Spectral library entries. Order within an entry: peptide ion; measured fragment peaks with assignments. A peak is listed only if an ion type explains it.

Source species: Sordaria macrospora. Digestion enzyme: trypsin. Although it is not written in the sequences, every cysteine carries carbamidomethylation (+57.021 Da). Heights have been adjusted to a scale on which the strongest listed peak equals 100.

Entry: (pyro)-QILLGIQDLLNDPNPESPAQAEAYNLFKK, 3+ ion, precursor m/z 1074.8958
227.104 4 internal-PE
244.093 7 internal-QD
275.208 6 y2
276.171 4 internal-FK
284.197 4 internal-LLG
297.155 4 internal-PAQ
310.212 4 a3
314.134 7 internal-PES
338.207 35 b3
357.175 8 internal-IQD
414.200 9 internal-GIQD
422.275 6 y3
423.297 15 a4
438.196 4 internal-PNPE
451.292 39 b4
470.259 4 internal-IQDL
480.320 6 a5
508.313 82 b5
525.228 4 internal-PNPES
535.358 3 y4
593.402 9 a6
621.398 21 b6
649.402 9 y5
812.464 10 y6
864.484 11 b8
883.507 18 y7
943.969 3 y17-17^2
977.561 4 b9
1012.545 14 y8
1083.582 21 y9
1211.653 6 y10
1282.661 4 y11
1379.727 59 y12
1466.765 46 y13
1674.829 5 y15-18
1675.812 3 y15-17
1692.853 94 y15
1903.953 100 y17
2018.979 12 y18
2474.201 11 y22
2585.235 17 y23-17
2602.269 14 y23
Probability: 99%

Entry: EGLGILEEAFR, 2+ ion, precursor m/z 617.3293
102.055 2 a1
120.081 6 imm F
143.118 9 internal-GL-28
169.060 6 b2-18
171.112 6 internal-GL
175.119 9 y1
187.071 18 b2
228.134 3 internal-GLG
243.134 3 internal-LE
272.160 2 a3
282.145 14 b3-18
284.196 3 internal-LGI
300.156 5 b3
305.162 3 y2-17
322.187 3 y2
339.166 23 b4-18
357.177 8 b4
372.177 2 internal-LEE
376.198 1 y3-17
393.224 10 y3
442.264 8 a5
452.251 6 b5-18
470.261 1 b5
505.242 1 y4-17
522.267 22 y4
608.325 1 precursor-18^2
633.301 2 y5-18
634.278 1 y5-17
651.309 41 y5
764.393 100 y6
877.476 16 y7
934.497 51 y8
1047.589 3 y9
Probability: 99%